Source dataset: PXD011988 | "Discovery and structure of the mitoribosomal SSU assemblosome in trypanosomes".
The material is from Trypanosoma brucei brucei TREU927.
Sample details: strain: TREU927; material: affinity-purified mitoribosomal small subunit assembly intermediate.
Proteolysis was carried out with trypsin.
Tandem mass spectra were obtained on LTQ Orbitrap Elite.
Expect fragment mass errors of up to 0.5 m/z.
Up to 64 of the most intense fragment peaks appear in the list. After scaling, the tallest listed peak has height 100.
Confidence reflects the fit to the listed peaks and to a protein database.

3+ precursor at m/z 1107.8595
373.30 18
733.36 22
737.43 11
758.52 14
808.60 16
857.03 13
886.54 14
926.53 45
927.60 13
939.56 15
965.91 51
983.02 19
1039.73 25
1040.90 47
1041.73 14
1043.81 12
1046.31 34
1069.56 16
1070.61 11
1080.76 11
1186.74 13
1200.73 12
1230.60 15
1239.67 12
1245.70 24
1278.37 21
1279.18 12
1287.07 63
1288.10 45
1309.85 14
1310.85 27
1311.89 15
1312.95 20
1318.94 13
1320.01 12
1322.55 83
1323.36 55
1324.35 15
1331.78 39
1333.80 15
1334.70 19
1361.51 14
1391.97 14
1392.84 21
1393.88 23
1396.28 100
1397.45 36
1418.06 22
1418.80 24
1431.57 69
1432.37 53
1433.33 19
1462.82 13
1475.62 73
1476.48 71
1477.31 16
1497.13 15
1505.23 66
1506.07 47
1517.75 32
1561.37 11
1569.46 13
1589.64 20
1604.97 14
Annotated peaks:
373.30,y3 +PEK
926.53,y8
1186.74,y10 +FL
1333.80,y11 +F
1462.82,y12 +E
965.91,y16^2+
1287.07,y21^2+
1322.55,y22^2+ +A
1431.57,y24^2+ +AF
1046.31,y26^3+ +QF
1245.70,b11
1392.84,b12 +F
1418.06,b24^2+
1475.62,b25^2+ +D
733.36,b7-NH3
927.60,y8 iso1
Rank 1: NAQFAFAPIREFPNQQEFFLGEHDDPEK
ID confidence: highly likely, 90%
PTMs: none; Backbone bonds with an ion: 12 of 27; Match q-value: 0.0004; Taxon: Trypanosoma brucei; Precursor neutral mass: 3320.557 Da